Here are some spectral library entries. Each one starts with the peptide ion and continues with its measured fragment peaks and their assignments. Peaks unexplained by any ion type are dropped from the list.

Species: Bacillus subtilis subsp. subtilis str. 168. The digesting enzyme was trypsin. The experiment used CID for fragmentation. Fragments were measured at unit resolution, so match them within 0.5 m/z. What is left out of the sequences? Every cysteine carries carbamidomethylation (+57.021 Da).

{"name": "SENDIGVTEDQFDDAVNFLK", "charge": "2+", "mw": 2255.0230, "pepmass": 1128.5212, "peakList": {"521.39": [19, "y4+"],"559.37": [10, "b5+"],"691.31": [7, "y6+"],"698.48": [8, "b7-NH3+"],"715.36": [20, "b7+"],"716.35": [8, "b7+ 13C"],"806.58": [9, "y7+"],"906.34": [14, "y16++"],"921.47": [20, "y8+"],"927.58": [36, "b9-H2O+"],"945.65": [56, "b9+"],"963.69": [30, "y17++"],"1060.38": [9, "b10+"],"1068.73": [26, "y9+"],"1179.65": [9, "y10-NH3+"],"1188.66": [25, "b11+"],"1196.68": [10, "y10+"],"1311.78": [35, "y11+"],"1312.80": [11, "y11+ 13C"],"1440.84": [16, "y12+"],"1441.78": [16, "y12+ 13C"],"1541.77": [100, "y13+"],"1542.79": [49, "y13+ 13C"],"1641.00": [12, "y14+"],"1641.91": [10, "y14+ 13C"],"1697.92": [67, "y15+"],"1698.94": [54, "y15+ 13C"],"1718.85": [10, "b16-NH3+"],"1735.91": [9, "b16+"],"1736.82": [8, "b16+ 13C"],"1810.95": [8, "y16+"],"1849.92": [10, "b17+"]}}
Chance of being right: 99%

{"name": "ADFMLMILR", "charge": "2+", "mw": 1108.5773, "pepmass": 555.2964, "peakList": {"175.16": [4, "y1+"],"187.08": [3, "b2+"],"288.17": [28, "y2+"],"334.16": [19, "b3+"],"389.16": [9, "y6++"],"401.30": [37, "y3+"],"437.22": [6, "a4+"],"462.22": [34, "y7++"],"465.16": [23, "b4+"],"532.35": [100, "y4+"],"533.31": [10, "y4+ 13C"],"546.21": [32, "parent-H2O++"],"560.29": [3, "b5-H2O+"],"578.24": [42, "b5+"],"645.44": [90, "y5+"],"709.29": [27, "b6+"],"710.20": [5, "b6+ 13C"],"776.48": [35, "y6+"],"804.44": [4, "b7-H2O+"],"822.40": [28, "b7+"],"923.58": [27, "y7+"],"935.58": [15, "b8+"]}}
Chance of being right: 99%

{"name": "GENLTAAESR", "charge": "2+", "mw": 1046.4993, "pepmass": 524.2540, "peakList": {"175.10": [4, "y1+"],"187.04": [4, "b2+"],"262.12": [13, "y2+"],"301.10": [11, "b3+"],"386.17": [24, "a4+"],"391.18": [22, "y3+"],"414.14": [34, "b4+"],"422.27": [8, "y8-H2O++"],"431.23": [13, "y8++"],"462.24": [54, "y4+"],"497.39": [7, "b5-H2O+"],"498.25": [12, "b5-NH3+"],"533.29": [54, "y5+"],"568.24": [14, "b6-H2O+"],"586.30": [24, "b6+"],"634.34": [100, "y6+"],"635.15": [2, "y6+ 13C"],"639.32": [5, "b7-H2O+"],"640.40": [6, "b7-NH3+"],"657.32": [11, "b7+"],"747.51": [17, "y7+"],"768.37": [4, "b8-H2O+"],"786.36": [14, "b8+"],"861.56": [19, "y8+"],"873.42": [7, "b9+"]}}
Chance of being right: 90%